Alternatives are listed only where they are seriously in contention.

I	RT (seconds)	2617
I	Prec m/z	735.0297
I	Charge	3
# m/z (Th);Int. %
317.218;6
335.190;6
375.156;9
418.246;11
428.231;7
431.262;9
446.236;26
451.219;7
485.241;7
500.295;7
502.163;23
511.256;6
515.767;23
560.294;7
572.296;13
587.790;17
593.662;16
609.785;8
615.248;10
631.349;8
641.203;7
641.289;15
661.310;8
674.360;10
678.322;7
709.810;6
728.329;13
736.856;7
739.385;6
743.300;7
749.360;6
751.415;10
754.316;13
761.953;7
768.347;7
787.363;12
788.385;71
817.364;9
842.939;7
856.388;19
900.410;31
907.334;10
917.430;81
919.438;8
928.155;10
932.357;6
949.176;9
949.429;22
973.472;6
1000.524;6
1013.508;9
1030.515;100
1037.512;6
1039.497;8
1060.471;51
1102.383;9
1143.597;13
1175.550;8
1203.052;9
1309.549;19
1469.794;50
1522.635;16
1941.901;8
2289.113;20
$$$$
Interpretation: LGFQPDEC[+57.0215]LIIEDNQNGIK
How sure: 0.90
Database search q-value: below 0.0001
Source protein: HAD-superfamily hydrolase, subfamily IA, variant 3 (Fjoh_0350, A5FN28)
Location: 157-175
Organism: Flavobacterium johnsoniae
Order not fixed by the main ion series: L1-G2, F3-Q4, P5-E7, C8-L9, D13-Q15, G17-K19
Annotation: [(317.22, "y3"), (418.25, "a4"), (428.23, "b4-H2O"), (431.26, "y4"), (446.24, "b4"), (515.77, "y9++"), (572.30, "y10++"), (641.29, "b6-NH3"), (678.32, "y17+++"), (728.33, "int(PDEC[+57.0215]LI)"), (787.36, "b7"), (788.39, "y7"), (900.41, "y8-NH3"), (917.43, "y8"), (1013.51, "y9-NH3"), (1030.52, "y9"), (1060.47, "b9"), (1143.60, "y10")]

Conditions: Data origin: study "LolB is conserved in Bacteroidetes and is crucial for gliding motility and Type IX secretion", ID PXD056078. The sample is from Flavobacterium johnsoniae. Enzyme: trypsin. The peptides were measured on timsTOF Pro.